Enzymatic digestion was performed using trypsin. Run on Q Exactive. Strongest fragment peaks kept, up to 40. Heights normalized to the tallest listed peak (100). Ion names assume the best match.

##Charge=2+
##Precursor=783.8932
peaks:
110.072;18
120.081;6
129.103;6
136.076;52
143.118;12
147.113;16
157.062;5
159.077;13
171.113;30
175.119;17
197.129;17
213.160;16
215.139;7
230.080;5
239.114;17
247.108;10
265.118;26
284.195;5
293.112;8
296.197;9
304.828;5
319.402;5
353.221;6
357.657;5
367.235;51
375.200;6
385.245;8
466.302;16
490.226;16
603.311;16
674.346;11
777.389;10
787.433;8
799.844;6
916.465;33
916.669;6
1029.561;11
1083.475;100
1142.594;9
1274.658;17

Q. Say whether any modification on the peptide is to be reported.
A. Modifications to report: none.

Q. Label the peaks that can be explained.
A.
136.08 → imm(Y)
175.12 → y1
265.12 → a2
293.11 → b2
603.31 → y5
674.35 → y6
787.43 → y7
916.47 → y8
1029.56 → y9
1274.66 → y12

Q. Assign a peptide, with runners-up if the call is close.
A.
  EYSSALEIAGELER: 90%

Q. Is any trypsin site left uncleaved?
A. No, none.

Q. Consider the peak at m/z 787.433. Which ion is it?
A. The m/z 787.433 peak is y7, meaning the last 7 residues (IAGELER), charge 1+.